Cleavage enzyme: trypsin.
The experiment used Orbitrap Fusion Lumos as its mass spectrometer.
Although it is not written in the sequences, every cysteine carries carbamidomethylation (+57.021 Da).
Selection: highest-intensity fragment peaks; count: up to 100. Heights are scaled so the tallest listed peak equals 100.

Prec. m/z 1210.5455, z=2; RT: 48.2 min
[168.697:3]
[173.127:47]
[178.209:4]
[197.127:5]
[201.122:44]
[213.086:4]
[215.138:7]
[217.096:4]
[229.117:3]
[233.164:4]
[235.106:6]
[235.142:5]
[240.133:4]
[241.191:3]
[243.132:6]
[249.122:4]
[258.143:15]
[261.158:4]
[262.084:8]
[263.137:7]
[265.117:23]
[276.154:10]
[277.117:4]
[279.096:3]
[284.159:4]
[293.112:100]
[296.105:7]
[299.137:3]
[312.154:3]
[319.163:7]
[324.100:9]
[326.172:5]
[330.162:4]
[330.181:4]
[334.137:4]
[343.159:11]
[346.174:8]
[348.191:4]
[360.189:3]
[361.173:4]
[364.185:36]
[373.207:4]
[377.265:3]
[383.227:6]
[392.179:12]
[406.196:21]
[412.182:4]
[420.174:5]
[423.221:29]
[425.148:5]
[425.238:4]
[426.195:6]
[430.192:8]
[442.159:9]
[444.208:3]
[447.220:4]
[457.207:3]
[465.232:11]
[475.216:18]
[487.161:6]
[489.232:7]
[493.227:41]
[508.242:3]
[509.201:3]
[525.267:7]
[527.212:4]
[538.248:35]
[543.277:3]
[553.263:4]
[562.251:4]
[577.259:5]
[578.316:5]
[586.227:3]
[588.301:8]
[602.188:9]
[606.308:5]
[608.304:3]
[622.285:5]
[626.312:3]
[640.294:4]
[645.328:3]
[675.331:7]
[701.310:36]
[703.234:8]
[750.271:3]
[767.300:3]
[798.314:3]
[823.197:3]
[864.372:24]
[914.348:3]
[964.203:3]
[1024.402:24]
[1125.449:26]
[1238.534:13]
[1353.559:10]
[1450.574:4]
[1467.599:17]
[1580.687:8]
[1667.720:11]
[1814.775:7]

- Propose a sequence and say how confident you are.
  TVYEIFSLNDLTCYYDFEK 0.99

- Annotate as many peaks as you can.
  276.154  y2+
423.221  y3+
538.248  y4+
701.310  y5+
864.372  y6+
1024.402  y7+
1125.449  y8+
1238.534  y9+
1353.559  y10+
1467.599  y11+
1580.687  y12+
1667.720  y13+
1814.775  y14+
201.122  b2+
364.185  b3+
493.227  b4+
606.308  b5+
258.143  y2-H2O+
406.196  y3-NH3+
1450.574  y11-NH3+
346.174  b3-H2O+
475.216  b4-H2O+
588.301  b5-H2O+
173.127  a2+
465.232  a4+
578.316  a5+
197.127  int(LT-H2O)
215.138  int(LT)
217.096  int(FS-H2O)
229.117  int(DL)
233.164  int(IF-CO)
235.106  int(FS)
235.142  int(VY-CO)
243.132  int(EI)
249.122  int(FE-CO)
261.158  int(IF)
262.084  int(TC)
263.137  int(VY)
265.117  int(YE-CO)
277.117  int(FE)
279.096  int(YD)
293.112  int(YE)
296.105  int(CY-CO)
312.154  int(DLT-H2O)
324.100  int(CY)
330.162  int(DLT)
330.181  int(IFS-H2O)
343.159  int(LND)
348.191  int(IFS)
392.179  int(VYE)
425.148  int(TCY)
430.192  int(SLND)
442.159  int(YYD)
444.208  int(NDLT)
487.161  int(CYY)
553.263  int(YEIF)
602.188  int(CYYD)

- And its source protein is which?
  Copper-exporting ATPase (Fjoh_2536, A5FGV9), residues 33 to 51.